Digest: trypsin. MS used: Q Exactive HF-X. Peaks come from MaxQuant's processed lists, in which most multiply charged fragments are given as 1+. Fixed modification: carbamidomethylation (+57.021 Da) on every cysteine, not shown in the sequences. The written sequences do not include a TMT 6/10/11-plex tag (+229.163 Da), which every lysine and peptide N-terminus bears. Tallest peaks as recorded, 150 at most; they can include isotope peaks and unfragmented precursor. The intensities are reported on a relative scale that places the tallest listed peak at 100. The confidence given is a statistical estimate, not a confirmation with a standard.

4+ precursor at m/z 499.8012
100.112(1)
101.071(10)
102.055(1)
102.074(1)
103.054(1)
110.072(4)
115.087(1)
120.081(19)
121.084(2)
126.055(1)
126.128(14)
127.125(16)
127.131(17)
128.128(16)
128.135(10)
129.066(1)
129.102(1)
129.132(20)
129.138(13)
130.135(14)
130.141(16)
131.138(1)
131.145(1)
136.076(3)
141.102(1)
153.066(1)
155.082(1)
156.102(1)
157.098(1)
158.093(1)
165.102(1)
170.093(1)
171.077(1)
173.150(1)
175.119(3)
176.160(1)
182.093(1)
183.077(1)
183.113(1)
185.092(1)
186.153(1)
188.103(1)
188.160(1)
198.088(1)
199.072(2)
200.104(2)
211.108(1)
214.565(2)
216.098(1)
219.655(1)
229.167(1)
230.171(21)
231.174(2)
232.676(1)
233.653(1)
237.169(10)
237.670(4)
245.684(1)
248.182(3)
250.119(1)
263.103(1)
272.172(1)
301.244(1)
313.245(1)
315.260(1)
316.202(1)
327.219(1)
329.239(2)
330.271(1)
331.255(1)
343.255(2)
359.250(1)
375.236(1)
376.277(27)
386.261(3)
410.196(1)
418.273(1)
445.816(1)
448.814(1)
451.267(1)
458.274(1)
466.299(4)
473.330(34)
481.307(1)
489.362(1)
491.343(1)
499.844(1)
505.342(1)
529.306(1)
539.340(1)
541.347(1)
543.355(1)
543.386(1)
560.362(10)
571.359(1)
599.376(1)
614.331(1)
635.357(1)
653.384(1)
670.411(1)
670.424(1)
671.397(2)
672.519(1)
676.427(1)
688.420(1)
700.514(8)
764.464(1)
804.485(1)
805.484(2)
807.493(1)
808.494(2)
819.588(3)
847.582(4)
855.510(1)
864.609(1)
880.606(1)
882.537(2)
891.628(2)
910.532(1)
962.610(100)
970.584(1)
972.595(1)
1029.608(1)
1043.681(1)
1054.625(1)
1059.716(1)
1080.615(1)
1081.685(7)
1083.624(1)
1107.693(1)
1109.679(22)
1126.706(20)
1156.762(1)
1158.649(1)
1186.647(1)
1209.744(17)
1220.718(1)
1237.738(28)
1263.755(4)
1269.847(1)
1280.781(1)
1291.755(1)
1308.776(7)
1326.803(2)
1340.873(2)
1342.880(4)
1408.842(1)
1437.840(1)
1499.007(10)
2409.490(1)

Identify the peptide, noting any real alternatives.
#1 LKFDFQAQSPK	0.99

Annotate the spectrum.
376.277,y1
473.330,y2
237.169,y2²⁺
560.362,y3
688.420,y4
343.255,b1
700.514,b2
847.582,b3
962.610,b4
1109.679,b5
1237.738,b6
1308.776,b7
359.250,y1-NH3
272.172,y3-NH3²⁺
670.411,y4-H2O
671.397,y4-NH3
1220.718,b6-NH3
1291.755,b7-NH3
315.260,a1
672.519,a2
819.588,a3
1081.685,a5
1209.744,a6
1280.781,a7
157.098,int(SP-CO)
185.092,int(SP)
188.103,int(QS-CO)
198.088,int(QS-H2O)
200.104,int(QA)
216.098,int(QS)
263.103,int(FD)
101.071,imm(Q)
120.081,imm(F)
230.171,tag ion
126.128,reporter
127.125,reporter
127.131,reporter
128.128,reporter
128.135,reporter
129.132,reporter
129.138,reporter
130.135,reporter
130.141,reporter
131.138,reporter
131.145,reporter
102.074,imm(Q)+i
121.084,imm(F)+i
231.174,tag ion+i
237.670,y2²⁺+i

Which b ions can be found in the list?
b1, b2, b3, b4, b5, b6 and b7.

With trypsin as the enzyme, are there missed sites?
Yes, 1: after K2.

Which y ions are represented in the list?
y1, y2, y3 and y4.

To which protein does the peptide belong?
Vinexin (SORBS3, O60504), residues 387 to 397.